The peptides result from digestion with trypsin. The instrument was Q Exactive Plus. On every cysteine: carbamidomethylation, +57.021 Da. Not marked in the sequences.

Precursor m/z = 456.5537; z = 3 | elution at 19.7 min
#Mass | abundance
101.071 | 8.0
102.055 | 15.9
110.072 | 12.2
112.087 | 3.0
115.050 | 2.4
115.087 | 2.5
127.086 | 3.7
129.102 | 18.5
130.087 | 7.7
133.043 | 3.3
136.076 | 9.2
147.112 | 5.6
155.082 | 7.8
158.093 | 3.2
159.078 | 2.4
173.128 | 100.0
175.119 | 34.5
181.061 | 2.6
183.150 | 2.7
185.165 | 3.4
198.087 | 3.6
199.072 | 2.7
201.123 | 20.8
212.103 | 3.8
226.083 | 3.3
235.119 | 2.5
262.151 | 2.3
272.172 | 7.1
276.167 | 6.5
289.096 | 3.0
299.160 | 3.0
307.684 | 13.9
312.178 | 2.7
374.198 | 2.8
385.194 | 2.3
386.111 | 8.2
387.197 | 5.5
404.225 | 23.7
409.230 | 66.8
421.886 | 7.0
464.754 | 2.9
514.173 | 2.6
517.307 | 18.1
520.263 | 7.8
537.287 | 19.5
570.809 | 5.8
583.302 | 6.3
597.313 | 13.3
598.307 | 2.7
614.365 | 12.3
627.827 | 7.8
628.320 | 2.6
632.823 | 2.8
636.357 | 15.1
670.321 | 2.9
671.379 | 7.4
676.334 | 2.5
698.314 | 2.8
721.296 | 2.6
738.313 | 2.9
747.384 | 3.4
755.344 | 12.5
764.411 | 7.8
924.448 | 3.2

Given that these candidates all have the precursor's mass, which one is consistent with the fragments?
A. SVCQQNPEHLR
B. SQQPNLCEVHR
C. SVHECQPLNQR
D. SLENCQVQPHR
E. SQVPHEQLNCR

D (SLENCQVQPHR). Number of matched b and y ions: 1 for A, 2 for B, 1 for C, 8 for D and 1 for E.

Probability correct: 0.99
Fragment matches: 175.119 y1 | 312.178 y2 | 409.230 y3 | 537.287 y4 | 636.357 y5 | 764.411 y6 | 924.448 y7 | 201.123 b2 | 158.093 y1-NH3 | 520.263 y4-NH3 | 747.384 y6-NH3 | 374.198 y6-NH3++ | 173.128 a2 | 235.119 internal PH | 289.096 internal CQ | 101.071 imm. Q | 102.055 imm. E | 110.072 imm. H | 112.087 imm. R-NH3 | 133.043 imm. C(cam)